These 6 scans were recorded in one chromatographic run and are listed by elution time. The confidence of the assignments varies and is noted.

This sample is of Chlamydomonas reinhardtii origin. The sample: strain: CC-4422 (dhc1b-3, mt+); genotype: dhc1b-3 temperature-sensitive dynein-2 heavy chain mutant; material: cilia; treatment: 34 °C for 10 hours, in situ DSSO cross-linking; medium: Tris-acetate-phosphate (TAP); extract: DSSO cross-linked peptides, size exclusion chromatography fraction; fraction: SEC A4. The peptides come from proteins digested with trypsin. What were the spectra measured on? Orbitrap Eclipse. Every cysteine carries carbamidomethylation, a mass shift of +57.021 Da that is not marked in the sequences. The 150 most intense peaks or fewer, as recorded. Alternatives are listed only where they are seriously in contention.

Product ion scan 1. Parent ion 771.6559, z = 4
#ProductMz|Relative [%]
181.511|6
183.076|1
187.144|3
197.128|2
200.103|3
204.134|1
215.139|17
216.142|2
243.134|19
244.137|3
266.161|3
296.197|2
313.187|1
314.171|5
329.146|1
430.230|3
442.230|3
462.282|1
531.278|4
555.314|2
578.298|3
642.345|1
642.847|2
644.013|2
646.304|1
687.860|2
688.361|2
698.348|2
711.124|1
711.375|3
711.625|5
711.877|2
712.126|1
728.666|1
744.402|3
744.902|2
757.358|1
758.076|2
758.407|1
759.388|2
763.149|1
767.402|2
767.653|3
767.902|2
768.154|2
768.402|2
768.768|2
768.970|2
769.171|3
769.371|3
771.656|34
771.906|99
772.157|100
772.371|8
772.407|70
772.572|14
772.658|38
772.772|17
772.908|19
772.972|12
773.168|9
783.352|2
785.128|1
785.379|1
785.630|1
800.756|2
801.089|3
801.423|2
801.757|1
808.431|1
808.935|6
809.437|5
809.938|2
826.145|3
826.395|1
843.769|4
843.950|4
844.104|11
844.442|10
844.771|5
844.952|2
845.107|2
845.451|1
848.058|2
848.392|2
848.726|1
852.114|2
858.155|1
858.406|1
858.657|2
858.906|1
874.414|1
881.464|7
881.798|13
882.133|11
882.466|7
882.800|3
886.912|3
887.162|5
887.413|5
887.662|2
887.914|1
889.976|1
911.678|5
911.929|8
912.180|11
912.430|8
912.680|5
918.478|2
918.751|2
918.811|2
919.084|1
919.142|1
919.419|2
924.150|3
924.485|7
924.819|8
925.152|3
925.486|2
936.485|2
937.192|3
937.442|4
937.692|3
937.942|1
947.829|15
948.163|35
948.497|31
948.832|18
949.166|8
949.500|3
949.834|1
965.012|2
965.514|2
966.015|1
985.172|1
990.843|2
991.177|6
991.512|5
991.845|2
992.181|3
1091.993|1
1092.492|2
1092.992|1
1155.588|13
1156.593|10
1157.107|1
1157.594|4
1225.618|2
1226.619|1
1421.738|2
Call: LEAQLEEALAQRDPVHKPAIDIDTPADK
Confidence in the match: very strong
Close rivals: none found
Fragment assignments:
430.230	y4
531.278	y5
646.304	y6
759.388	y7
874.414	y8
1155.588	y11
578.298	y11^2
642.345	y12^2
808.935	y15^2
800.756	y22^3
843.769	y23^3
881.464	y24^3
924.150	y25^3
947.829	y26^3
711.124	y26^4
990.843	y27^3
243.134	b2
314.171	b3
442.230	b4
555.314	b5
965.012	b17^2
215.139	a2
767.402	parent-NH3^4
771.656	parent^4
313.187	internal-AQL
329.146	internal-EAQ
462.282	internal-PVHK
216.142	a2 isotope
244.137	b2 isotope
642.847	y12^2 isotope
711.375	y26^4 isotope
711.625	y26^4 2nd isotope
711.877	y26^4 3rd isotope
767.653	parent-NH3^4 isotope
767.902	parent-NH3^4 2nd isotope
768.154	parent-NH3^4 3rd isotope
771.906	parent^4 isotope
772.157	parent^4 2nd isotope
772.407	parent^4 3rd isotope
801.089	y22^3 isotope
801.423	y22^3 2nd isotope
801.757	y22^3 3rd isotope
809.437	y15^2 isotope
809.938	y15^2 2nd isotope
844.104	y23^3 isotope
844.442	y23^3 2nd isotope
844.771	y23^3 3rd isotope
881.798	y24^3 isotope
882.133	y24^3 2nd isotope
882.466	y24^3 3rd isotope
924.485	y25^3 isotope
924.819	y25^3 2nd isotope
925.152	y25^3 3rd isotope
948.163	y26^3 isotope
948.497	y26^3 2nd isotope
948.832	y26^3 3rd isotope
965.514	b17^2 isotope
966.015	b17^2 2nd isotope
991.177	y27^3 isotope
991.512	y27^3 2nd isotope
991.845	y27^3 3rd isotope
1156.593	y11 isotope
1157.594	y11 2nd isotope

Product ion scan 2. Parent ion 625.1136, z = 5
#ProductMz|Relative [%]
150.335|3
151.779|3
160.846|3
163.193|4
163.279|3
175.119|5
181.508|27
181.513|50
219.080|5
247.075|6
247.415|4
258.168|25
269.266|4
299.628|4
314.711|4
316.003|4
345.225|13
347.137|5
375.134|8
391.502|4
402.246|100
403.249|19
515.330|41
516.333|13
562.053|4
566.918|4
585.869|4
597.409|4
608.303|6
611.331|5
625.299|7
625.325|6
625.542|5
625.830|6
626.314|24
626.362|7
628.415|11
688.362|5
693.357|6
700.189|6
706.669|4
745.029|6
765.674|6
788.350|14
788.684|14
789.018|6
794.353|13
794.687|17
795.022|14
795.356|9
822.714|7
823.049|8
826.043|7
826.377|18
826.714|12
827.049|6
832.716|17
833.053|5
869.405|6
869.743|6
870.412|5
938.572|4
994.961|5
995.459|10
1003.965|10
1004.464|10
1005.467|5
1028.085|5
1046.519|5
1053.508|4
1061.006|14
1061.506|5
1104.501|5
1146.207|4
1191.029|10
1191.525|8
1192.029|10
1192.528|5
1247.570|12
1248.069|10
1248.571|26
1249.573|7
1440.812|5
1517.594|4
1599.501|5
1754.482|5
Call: MDQPNTALEHYTSALGAHPGDSSLLLGVAR
Confidence in the match: strong
Close rivals: none found
Fragment assignments:
175.119	y1
345.225	y3
402.246	y4
515.330	y5
258.168	y5^2
628.415	y6
314.711	y6^2
247.075	b2
375.134	b3
1191.029	b23^2
794.353	b23^3
1247.570	b24^2
219.080	a2
347.137	a3
626.314	internal-PNTALE
403.249	y4 isotope
516.333	y5 isotope
794.687	b23^3 isotope
795.022	b23^3 2nd isotope
795.356	b23^3 3rd isotope
1191.525	b23^2 isotope
1192.029	b23^2 2nd isotope
1192.528	b23^2 3rd isotope
1248.069	b24^2 isotope
1248.571	b24^2 2nd isotope

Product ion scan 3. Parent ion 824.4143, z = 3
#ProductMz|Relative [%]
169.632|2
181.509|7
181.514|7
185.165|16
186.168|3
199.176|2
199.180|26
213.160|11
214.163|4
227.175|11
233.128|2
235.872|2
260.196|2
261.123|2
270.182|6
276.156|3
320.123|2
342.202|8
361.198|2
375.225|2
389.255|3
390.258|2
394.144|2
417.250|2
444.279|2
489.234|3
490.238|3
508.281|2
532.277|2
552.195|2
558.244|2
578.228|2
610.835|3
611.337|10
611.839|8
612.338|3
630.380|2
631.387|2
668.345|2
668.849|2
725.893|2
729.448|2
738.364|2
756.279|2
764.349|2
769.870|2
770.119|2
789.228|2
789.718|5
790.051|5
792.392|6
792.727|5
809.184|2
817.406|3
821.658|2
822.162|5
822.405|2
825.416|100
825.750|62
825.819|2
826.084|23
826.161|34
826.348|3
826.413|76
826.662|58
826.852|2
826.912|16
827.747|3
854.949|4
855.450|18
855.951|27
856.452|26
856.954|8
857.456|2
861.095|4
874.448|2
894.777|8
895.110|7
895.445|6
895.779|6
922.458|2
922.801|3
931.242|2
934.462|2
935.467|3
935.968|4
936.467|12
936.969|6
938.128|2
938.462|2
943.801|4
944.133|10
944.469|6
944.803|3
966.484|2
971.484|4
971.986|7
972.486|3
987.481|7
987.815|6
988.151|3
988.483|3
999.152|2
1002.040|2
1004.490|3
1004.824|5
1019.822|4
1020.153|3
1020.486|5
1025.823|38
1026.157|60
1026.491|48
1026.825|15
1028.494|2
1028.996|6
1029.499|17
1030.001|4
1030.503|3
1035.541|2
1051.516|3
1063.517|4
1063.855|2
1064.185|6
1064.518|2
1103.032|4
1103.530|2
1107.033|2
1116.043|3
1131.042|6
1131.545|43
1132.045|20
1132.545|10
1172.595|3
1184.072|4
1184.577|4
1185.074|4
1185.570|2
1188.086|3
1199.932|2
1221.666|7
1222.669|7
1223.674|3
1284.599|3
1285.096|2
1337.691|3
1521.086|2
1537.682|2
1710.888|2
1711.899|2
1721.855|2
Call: VLGFDACPYLDPADHAVLAAVEK
Confidence in the match: strong
Close rivals: none found
Fragment assignments:
276.156	y2
375.225	y3
630.380	y6
729.448	y7
610.835	y12^2
668.345	y13^2
854.949	y16^2
213.160	b2
270.182	b3
417.250	b4
532.277	b5
1035.541	y10-NH3
1004.490	b19-H2O^2
185.165	a2
389.255	a4
186.168	a2 isotope
214.163	b2 isotope
668.849	y13^2 isotope

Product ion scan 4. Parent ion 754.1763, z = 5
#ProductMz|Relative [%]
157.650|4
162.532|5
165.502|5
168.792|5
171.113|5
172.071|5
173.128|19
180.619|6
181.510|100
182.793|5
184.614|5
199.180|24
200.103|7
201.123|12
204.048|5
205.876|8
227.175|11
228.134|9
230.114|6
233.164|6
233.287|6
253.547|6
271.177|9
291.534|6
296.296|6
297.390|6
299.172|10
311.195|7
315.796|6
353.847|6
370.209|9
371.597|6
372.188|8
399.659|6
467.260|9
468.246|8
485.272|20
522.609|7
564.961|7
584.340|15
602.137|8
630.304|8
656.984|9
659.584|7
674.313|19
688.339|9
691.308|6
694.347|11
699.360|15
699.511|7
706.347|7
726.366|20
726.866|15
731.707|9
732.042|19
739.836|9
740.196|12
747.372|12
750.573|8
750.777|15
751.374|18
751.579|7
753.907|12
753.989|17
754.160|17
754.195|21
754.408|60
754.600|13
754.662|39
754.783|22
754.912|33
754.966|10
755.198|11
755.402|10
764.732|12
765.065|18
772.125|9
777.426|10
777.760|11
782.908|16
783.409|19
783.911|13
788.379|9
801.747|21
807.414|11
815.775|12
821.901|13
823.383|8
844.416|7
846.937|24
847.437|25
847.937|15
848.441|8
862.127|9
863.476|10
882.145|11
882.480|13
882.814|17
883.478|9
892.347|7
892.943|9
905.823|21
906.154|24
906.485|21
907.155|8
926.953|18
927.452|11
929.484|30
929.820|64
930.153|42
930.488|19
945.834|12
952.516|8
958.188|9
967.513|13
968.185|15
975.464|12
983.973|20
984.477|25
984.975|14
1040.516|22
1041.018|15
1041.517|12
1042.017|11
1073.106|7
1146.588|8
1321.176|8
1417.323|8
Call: TVGNIVTGNDM(ox)QTQVIINCGALACLHNLLMTNHK
Confidence in the match: strong
Close rivals: none found
Fragment assignments:
630.304	y5
726.366	y12^2
782.908	y13^2
846.937	y15^2
564.961	y15^3
926.953	y16^2
983.973	y17^2
1040.516	y18^2
731.707	y19^3
1146.588	y20^2
764.732	y20^3
807.414	y21^3
201.123	b2
372.188	b4
485.272	b5
584.340	b6
975.464	y17-NH3^2
467.260	b5-H2O
468.246	b5-NH3
173.128	a2
750.573	parent-H2O^5
750.777	parent-NH3^5
726.866	y12^2 isotope
732.042	y19^3 isotope
765.065	y20^3 isotope
783.409	y13^2 isotope
783.911	y13^2 2nd isotope
847.437	y15^2 isotope
847.937	y15^2 2nd isotope
848.441	y15^2 3rd isotope
927.452	y16^2 isotope
984.477	y17^2 isotope
984.975	y17^2 2nd isotope
1041.018	y18^2 isotope
1041.517	y18^2 2nd isotope
1042.017	y18^2 3rd isotope

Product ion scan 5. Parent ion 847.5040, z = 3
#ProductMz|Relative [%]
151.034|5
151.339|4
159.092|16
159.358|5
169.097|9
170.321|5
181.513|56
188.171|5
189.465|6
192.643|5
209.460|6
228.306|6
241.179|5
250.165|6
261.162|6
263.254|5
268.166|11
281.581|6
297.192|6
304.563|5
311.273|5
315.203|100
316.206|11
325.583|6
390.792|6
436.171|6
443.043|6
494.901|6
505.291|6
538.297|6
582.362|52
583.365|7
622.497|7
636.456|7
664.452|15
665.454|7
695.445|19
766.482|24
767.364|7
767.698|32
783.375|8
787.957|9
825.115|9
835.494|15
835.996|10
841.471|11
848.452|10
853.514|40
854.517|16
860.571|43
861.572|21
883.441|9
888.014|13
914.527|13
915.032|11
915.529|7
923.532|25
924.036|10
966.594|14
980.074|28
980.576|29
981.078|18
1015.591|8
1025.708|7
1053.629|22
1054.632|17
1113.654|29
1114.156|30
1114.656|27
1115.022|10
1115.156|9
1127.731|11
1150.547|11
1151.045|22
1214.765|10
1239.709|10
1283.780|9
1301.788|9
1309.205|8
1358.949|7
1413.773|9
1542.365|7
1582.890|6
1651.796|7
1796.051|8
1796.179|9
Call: RPVVLVPVPGLSSWSLSALPAVPAK
Confidence in the match: very strong
Close rivals: none found
Fragment assignments:
315.203	y3
582.362	y6
695.445	y7
766.482	y8
853.514	y9
966.594	y10
1053.629	y11
1239.709	y12
1413.773	y14
664.452	b6
860.571	b8
1127.731	b11
1214.765	b12
1301.788	b13
787.957	b15^2
888.014	b17^2
923.532	b18^2
980.074	b19^2
1113.654	b22^2
297.192	y3-H2O
1283.780	b13-H2O
914.527	b18-H2O^2
636.456	a6
169.097	internal-PA
268.166	internal-PGL
159.092	immonium W
316.206	y3 isotope
583.365	y6 isotope
665.454	b6 isotope
854.517	y9 isotope
861.572	b8 isotope
915.032	b18-H2O^2 isotope
915.529	b18-H2O^2 2nd isotope
924.036	b18^2 isotope
980.576	b19^2 isotope
981.078	b19^2 2nd isotope
1054.632	y11 isotope
1114.156	b22^2 isotope
1114.656	b22^2 2nd isotope
1115.156	b22^2 3rd isotope

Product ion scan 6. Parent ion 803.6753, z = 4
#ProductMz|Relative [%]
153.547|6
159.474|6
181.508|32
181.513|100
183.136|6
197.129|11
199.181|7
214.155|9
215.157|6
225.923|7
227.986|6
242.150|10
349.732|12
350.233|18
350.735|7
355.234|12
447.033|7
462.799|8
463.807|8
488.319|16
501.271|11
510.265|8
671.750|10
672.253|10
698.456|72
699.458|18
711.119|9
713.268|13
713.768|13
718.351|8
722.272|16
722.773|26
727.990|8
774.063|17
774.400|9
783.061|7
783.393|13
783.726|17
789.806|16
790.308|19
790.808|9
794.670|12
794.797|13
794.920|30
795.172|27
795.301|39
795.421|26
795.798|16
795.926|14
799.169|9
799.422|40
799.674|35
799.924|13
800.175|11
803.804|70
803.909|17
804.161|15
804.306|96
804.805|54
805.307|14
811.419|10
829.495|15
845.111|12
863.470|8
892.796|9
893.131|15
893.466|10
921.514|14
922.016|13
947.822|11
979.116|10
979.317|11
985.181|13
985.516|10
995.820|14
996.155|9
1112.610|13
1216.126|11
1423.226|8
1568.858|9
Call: QLIYFVDDLNMPKLDLYETAMPISLIR
Confidence in the match: weak
Close rivals: none found
Fragment assignments:
488.319	y4
698.456	y6
349.732	y6^2
829.495	y7
242.150	b2
355.234	b3
1112.610	y10-H2O
921.514	y16-H2O^2
1216.126	y21-NH3^2
501.271	b4-NH3
214.155	a2
799.169	parent-H2O^4
799.422	parent-NH3^4
699.458	y6 isotope
799.674	parent-NH3^4 isotope
799.924	parent-NH3^4 2nd isotope
800.175	parent-NH3^4 3rd isotope
922.016	y16-H2O^2 isotope